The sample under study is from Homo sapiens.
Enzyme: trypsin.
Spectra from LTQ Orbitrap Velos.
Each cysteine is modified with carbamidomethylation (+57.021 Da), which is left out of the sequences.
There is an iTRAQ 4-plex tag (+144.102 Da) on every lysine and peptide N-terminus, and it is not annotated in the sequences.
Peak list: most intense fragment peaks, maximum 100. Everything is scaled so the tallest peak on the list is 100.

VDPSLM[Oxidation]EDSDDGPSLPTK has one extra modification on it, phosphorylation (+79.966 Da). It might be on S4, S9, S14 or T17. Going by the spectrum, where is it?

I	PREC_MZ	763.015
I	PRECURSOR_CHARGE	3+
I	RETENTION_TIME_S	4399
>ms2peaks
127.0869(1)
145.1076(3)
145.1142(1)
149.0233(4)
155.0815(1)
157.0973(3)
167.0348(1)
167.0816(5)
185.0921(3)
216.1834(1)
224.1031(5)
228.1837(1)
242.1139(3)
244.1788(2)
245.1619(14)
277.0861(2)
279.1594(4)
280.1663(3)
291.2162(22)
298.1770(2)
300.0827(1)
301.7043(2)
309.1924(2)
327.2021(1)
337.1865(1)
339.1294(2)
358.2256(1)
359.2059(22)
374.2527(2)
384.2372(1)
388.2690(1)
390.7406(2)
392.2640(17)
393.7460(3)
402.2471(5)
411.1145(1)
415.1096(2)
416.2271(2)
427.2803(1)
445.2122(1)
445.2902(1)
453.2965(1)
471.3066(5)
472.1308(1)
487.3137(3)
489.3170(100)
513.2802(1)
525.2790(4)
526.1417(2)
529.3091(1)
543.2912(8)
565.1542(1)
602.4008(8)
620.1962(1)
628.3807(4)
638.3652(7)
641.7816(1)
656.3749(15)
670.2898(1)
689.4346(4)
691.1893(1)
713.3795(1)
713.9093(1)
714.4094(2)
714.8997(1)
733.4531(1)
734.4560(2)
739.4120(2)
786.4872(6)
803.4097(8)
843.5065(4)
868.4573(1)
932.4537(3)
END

VDPSLM[Oxidation]EDS[Phospho]DDGPSLPTK, modified at S9. It is S9, and not S4, that fits b4 at 543.2912, b5 at 656.3749 and b6 at 803.4097. Putting the modification on S9 matches y5 at 689.4346, y6 at 786.4872 and y7 at 843.5065; putting it on S14 does not. The ions y3 2+ at 245.1619, y2 at 392.2640 and y3 at 489.3170 fit S9 and not T17.

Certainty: secure, 99%
Assigned peaks: 291.2162 y1, 392.2640 y2, 489.3170 y3, 245.1619 y3 2+, 602.4008 y4, 301.7043 y4 2+, 689.4346 y5, 786.4872 y6, 393.7460 y6 2+, 843.5065 y7, 244.1788 b1, 359.2059 b2, 543.2912 b4, 656.3749 b5, 803.4097 b6, 932.4537 b7, 374.2527 y2-H2O, 471.3066 y3-H2O, 525.2790 b4-H2O, 638.3652 b5-H2O, 739.4120 b6-CH4SO, 868.4573 b7-CH4SO, 216.1834 a1, 628.3807 a5, 127.0869 int. GP-CO, 155.0815 int. GP, 157.0973 int. PS-CO, 167.0816 int. PS-H2O, 185.0921 int. PS, 224.1031 int. GPS-H2O, 242.1139 int. GPS, 277.0861 int. M[Oxidation]E, 280.1663 int. PSL-H2O, 298.1770 int. PSL, 445.2122 int. PSLM[Oxidation]